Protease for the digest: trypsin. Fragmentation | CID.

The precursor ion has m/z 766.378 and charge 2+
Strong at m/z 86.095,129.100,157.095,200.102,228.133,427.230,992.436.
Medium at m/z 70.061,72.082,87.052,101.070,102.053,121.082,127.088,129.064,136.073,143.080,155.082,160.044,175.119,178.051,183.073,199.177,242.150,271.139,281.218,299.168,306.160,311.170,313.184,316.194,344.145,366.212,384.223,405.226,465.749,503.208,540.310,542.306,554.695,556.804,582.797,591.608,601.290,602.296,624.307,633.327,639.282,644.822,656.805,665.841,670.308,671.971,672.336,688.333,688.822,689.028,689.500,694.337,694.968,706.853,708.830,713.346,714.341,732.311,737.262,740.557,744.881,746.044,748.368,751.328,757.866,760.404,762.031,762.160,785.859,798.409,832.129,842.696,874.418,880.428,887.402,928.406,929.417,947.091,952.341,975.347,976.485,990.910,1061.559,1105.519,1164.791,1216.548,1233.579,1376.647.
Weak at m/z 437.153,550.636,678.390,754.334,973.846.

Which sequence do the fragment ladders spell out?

The precursor m/z of 766.378 at charge 2+ translates to a neutral mass of 1530.741 Da.

y ladder, read from the C-terminal end, beginning with water plus a proton (19.018):
y1 175.119: +156.101 = R
y2 306.160: +131.041 = M
y3 405.226: +99.066 = V
y5 633.327: +228.101 = maybe D + L/I, or E + V, or M + P, or N + N; order not shown
y6 748.368: +115.041 = D
y8 992.436: +244.068 = maybe D + E; order not shown
y9 1105.519: +113.083 = L/I
y10 1233.579: +128.060 = Q
End of the y ladder to MH+: 298.17 = a stretch of undetermined residues

The b-ion series, read from the N-terminus, with a start of 1.007 (one proton):
b? 157.095: +156.088 = maybe R, or G + V; order not shown
b? 228.133: +71.038 = A
b? 299.168: +71.035 = A
b? 427.230: +128.062 = Q
b? 540.310: +113.080 = L/I

Combined: (156.088 Da)AAQL(244.068 Da)D(228.101 Da)VMR. These steps give only the mass of each gap. Leu and Ile weigh the same, so both are written L.

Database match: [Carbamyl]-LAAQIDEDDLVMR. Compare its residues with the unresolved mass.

[Carbamyl]-L weighs 156.090, for the gap of 156.088.
DE weighs 244.070, for the gap of 244.068.
DL weighs 228.111, for the gap of 228.101.
The whole peptide comes to 1530.735 Da, against 1530.741 measured.

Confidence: 0.90
Explained peaks: 175.119 is y1 +R | 306.160 is y2 +M | 405.226 is y3 +V | 633.327 is y5 +DL | 748.368 is y6 +D | 992.436 is y8 +DE | 1105.519 is y9 +I | 1233.579 is y10 +Q | 688.333 is y12^2 +AA | 157.095 is b1 +[Carbamyl]-L | 228.133 is b2 +A | 299.168 is b3 +A | 427.230 is b4 +Q | 540.310 is b5 +I | 1216.548 is y10-17 | 129.100 is a1 | 757.866 is p-17^2 | 271.139 is internal AAQ | 313.184 is internal AQI | 344.145 is internal DDL | 384.223 is internal AAQI | 72.082 is immonium V | 86.095 is immonium L/I | 101.070 is immonium Q